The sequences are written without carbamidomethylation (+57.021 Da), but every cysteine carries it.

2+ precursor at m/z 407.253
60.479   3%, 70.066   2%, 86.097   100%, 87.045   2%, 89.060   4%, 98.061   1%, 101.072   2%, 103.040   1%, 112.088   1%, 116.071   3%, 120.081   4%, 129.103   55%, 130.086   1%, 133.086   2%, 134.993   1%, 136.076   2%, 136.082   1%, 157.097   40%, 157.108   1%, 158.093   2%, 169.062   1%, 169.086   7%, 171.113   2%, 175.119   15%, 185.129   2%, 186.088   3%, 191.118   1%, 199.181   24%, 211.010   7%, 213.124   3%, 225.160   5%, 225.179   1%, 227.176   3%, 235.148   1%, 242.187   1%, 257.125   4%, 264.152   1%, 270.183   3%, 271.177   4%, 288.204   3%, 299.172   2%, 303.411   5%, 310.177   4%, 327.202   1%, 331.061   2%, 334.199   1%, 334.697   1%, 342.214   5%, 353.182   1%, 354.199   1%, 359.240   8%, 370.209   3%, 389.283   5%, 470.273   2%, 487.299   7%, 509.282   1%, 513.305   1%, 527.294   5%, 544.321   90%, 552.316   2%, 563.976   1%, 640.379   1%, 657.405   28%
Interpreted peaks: 175.119 y(1); 288.204 y(2); 359.240 y(3); 487.299 y(4); 544.321 y(5); 657.405 y(6); 157.097 b(1); 270.183 b(2); 327.202 b(3); 157.108 y(1)-H2O; 158.093 y(1)-NH3; 271.177 y(2)-NH3; 342.214 y(3)-NH3; 470.273 y(4)-NH3; 527.294 y(5)-NH3; 264.152 y(5)-NH3(2+); 640.379 y(6)-NH3; 129.103 a(1); 242.187 a(2); 171.113 internal IG; 185.129 internal AL; 186.088 internal GQ; 257.125 internal GQA; 299.172 internal IGQ; 370.209 internal IGQA; 86.097 imm(L/I); 101.072 imm(Q); 112.088 imm(R-NH3)
Candidate sequences: {"[Carbamyl]-LIGQALR": 0.90}
Molecular formula: C35H64N12O10; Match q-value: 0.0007; Organism: Candidatus Nitrospira; Order not fixed by the main ion series: none

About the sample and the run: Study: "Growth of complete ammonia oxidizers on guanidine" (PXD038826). This sample is of Candidatus Nitrospira inopinata origin. The digesting enzyme was trypsin. Instrument used: Q Exactive HF. Fragmentation used: HCD.